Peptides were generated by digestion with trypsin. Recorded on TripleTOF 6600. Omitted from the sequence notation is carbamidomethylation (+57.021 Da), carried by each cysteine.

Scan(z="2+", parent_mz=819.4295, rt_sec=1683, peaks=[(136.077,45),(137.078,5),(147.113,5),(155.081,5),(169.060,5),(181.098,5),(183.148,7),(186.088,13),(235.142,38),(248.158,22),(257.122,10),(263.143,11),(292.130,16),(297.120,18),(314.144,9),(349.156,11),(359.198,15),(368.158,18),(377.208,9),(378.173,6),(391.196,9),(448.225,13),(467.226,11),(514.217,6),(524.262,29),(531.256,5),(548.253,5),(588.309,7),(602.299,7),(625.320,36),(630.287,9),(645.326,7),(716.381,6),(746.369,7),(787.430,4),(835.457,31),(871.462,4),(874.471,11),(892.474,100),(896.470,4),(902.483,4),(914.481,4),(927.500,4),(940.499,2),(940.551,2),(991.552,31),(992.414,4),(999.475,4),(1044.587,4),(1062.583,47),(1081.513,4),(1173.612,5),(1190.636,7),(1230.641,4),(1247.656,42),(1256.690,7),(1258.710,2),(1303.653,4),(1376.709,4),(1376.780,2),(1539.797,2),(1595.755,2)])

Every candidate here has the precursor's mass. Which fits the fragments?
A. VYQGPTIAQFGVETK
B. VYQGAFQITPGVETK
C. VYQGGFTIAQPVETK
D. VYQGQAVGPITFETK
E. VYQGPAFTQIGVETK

Candidate D, VYQGQAVGPITFETK.

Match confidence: confident
Ion assignments:
136.077	immonium Y
147.113	y1
155.081	int. GP
186.088	int. QG
235.142	a2
248.158	y2
257.122	int. GQA
263.143	b2
292.130	int. YQ
314.144	int. QGQ
359.198	y3-H2O
377.208	y3
391.196	b3
448.225	b4
524.262	y4
625.320	y5
630.287	b6-NH3
746.369	b7
835.457	y7
874.471	y8-H2O
892.474	y8
991.552	y9
1044.587	y10-H2O
1062.583	y10
1173.612	y11-NH3
1190.636	y11
1230.641	y12-NH3
1247.656	y12